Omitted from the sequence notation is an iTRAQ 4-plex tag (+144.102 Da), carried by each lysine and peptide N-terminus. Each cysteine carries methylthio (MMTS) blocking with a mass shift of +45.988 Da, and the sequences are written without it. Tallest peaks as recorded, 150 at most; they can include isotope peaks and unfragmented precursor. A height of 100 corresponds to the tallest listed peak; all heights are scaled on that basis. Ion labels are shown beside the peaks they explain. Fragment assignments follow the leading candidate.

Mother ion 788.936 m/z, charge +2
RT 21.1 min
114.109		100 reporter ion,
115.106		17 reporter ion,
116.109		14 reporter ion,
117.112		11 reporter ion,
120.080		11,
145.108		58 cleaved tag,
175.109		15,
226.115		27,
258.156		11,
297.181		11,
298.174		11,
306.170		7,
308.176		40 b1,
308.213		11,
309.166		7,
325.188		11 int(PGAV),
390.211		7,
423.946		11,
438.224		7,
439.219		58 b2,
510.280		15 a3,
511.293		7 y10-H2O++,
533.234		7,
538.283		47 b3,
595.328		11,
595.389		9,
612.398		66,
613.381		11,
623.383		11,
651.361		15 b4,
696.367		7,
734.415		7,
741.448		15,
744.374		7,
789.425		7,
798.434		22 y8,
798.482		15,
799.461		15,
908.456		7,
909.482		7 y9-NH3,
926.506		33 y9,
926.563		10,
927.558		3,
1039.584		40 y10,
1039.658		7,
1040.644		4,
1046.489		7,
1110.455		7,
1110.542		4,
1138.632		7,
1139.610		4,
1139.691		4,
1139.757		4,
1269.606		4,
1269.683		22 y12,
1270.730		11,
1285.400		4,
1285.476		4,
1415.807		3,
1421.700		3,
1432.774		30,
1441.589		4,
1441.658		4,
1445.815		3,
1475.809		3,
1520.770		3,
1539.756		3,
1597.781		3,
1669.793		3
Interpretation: YMVIQGEPGAVIR, 90%
Monoisotopic mass: 1575.8565 Da; Matched intensity: 52%; Bond coverage: 5 of 12; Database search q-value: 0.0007

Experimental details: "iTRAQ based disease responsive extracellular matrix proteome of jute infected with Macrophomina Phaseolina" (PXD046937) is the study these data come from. Species of origin: Corchorus olitorius. Sample details: run type: fraction series; material: seedling extracellular matrix; extract: CaCl2-extracted cell wall proteins; itraq mix: uninfected control (114), Macrophomina phaseolina infected 24 h (115), 48 h (116), 96 h (117); fraction: SCX fraction 4. The proteins were cleaved with trypsin. The mass spectrometer used for acquisition was TripleTOF 6600.